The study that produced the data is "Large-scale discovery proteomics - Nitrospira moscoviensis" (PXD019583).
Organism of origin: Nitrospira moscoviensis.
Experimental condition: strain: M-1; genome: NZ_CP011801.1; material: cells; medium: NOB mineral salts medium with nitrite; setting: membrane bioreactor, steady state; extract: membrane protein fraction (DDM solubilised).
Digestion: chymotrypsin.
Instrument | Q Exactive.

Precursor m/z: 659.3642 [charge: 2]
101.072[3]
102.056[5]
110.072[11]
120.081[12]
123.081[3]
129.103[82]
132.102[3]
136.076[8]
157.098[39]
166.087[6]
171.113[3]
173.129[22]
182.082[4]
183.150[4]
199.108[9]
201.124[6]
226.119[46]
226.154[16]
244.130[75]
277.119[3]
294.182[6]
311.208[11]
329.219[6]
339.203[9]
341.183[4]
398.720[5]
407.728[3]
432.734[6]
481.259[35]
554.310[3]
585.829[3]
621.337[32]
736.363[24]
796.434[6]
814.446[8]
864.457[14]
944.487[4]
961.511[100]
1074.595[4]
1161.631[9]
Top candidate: GVSLPKDGRLEF
Confidence: firm
PTMs: none | Calculated monoisotopic mass: 1316.7089 Da | Error: +3.8 ppm | Explained intensity: 85% | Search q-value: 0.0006 | Protein's organism: Nitrospira moscoviensis | Measured neutral mass: 1316.714 Da
Peak identities:
166.087	y1
621.337	y5
736.363	y6
864.457	y7
432.734	y7^2+
961.511	y8
481.259	y8^2+
1074.595	y9
1161.631	y10
157.098	b2
244.130	b3
277.119	y2-H2O
944.487	y8-NH3
226.119	b3-H2O
339.203	b4-H2O
129.103	a2
173.129	int SL-CO
201.124	int SL
226.154	int PK
341.183	int PKD
102.056	imm E
120.081	imm F